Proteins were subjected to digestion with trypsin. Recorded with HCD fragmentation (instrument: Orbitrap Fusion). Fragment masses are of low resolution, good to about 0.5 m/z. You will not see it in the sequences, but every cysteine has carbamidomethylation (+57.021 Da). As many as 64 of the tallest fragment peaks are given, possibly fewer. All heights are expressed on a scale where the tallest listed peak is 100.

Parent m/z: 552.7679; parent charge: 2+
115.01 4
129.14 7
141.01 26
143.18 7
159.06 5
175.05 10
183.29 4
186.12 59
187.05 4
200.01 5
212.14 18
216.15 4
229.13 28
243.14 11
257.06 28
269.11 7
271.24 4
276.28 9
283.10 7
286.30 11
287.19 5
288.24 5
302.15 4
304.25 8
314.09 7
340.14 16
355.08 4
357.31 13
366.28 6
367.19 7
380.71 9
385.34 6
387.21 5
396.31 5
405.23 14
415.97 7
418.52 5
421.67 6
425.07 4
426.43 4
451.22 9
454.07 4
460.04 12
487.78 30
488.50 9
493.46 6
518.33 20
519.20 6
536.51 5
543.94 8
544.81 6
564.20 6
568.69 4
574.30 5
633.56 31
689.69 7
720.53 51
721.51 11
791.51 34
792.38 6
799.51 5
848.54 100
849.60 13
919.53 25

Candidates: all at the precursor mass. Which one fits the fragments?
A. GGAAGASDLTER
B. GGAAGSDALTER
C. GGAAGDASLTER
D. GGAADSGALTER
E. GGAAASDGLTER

Final answer: A, GGAAGASDLTER. How many b and y ions match? 17 for A, 14 for B, 14 for C, 12 for D and 11 for E.

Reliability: confident
Peak annotations: 115.01 b2 | 175.05 y1 | 186.12 b3 | 229.13 a4 | 257.06 b4 | 286.30 a5 or y2-H2O | 304.25 y2 | 314.09 b5 | 357.31 a6 | 367.19 b6-H2O | 385.34 b6 | 396.31 y7++ | 405.23 y3 | 518.33 y4 | 519.20 y4 isotope | 543.94 parent-H2O++ | 633.56 y5 | 720.53 y6 | 721.51 y6 isotope | 791.51 y7 | 792.38 y7 isotope | 848.54 y8 | 849.60 y8 isotope | 919.53 y9